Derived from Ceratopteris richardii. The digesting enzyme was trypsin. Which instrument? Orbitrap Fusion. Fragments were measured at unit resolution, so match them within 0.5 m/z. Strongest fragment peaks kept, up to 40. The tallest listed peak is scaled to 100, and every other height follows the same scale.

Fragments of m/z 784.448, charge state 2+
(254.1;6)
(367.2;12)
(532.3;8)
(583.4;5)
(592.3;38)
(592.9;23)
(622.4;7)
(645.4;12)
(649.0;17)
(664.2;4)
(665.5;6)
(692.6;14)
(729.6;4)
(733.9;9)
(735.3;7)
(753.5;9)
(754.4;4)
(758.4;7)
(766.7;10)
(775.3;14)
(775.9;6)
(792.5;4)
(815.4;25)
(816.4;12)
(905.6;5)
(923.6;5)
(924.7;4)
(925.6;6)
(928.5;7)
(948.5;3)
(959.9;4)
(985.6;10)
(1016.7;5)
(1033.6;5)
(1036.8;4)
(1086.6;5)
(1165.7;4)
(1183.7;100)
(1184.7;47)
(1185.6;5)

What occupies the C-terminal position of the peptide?
Lysine (K).

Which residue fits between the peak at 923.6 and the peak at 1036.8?
The spacing of 113.2 matches leucine or isoleucine (L/I), whose residue mass is 113.1.

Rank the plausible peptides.
* ALSLPTGLGIIC(+57.02)AGPK - 0.99

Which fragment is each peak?
y5 532.3; y6 645.4; y7 758.4; y8 815.4; y9 928.5; y10 985.6; y11 1086.6; y12 1183.7; y12(2+) 592.3; y13(2+) 649.0; y14(2+) 692.6; b6 583.4; b8 753.5; b10 923.6; b11 1036.8; y12-H2O 1165.7; b3-H2O 254.1; b4-H2O 367.2; b7-H2O 622.4; b9-H2O 792.5; b10-H2O 905.6; prec-H2O(2+) 775.3; b8 isotope 754.4; y8 isotope 816.4; y12 isotope 1184.7